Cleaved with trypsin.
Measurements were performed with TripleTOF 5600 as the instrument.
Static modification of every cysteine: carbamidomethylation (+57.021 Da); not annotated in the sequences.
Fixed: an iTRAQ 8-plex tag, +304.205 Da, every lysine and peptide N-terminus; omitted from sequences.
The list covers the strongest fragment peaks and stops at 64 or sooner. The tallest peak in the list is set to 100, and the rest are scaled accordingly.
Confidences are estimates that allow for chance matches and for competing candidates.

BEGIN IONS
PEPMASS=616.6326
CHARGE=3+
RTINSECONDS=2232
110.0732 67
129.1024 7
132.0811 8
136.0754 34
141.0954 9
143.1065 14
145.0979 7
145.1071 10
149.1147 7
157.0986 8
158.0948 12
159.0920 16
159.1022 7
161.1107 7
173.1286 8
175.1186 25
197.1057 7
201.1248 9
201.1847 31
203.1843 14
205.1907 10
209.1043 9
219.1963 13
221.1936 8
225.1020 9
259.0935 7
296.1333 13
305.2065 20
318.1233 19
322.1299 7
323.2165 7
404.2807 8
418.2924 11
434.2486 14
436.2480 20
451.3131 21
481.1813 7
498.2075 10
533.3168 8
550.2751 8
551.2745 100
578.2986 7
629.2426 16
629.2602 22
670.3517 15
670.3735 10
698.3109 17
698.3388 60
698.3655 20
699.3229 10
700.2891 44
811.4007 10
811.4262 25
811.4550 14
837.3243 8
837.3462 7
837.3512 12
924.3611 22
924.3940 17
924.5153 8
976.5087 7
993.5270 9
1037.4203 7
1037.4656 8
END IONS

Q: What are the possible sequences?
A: {"MDFILSHAMYCR": "high, 99%"}

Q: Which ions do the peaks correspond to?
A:
Imm-H: 110.0732
Imm-Y: 136.0754
y1-NH3: 158.0948
int. LS-CO: 173.1286
y1: 175.1186
int. LS: 201.1248
int. HA: 209.1043
int. SHA: 296.1333
y2-NH3: 318.1233
b1: 436.2480
y3-NH3: 481.1813
y3: 498.2075
b2: 551.2745
y4: 629.2602
a3: 670.3517
y11-NH3^2+: 698.3109
b3: 698.3388
y5: 700.2891
b4: 811.4262
y6: 837.3512
y7: 924.3940
b5: 924.5153
b6-H2O: 993.5270
y8: 1037.4656

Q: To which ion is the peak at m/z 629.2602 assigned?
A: At m/z 629.2602 the ion is y4, which denotes the last 4 residues (MYCR), charge 1+.

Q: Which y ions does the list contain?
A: y1, y3, y4, y5, y6, y7 and y8.

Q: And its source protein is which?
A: UDP-glucose glycoprotein glucosyltransferase 1 (UGGT1, A0ABI7YAP5), residues 870 to 881.

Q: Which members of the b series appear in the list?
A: b1, b2, b3, b4 and b5.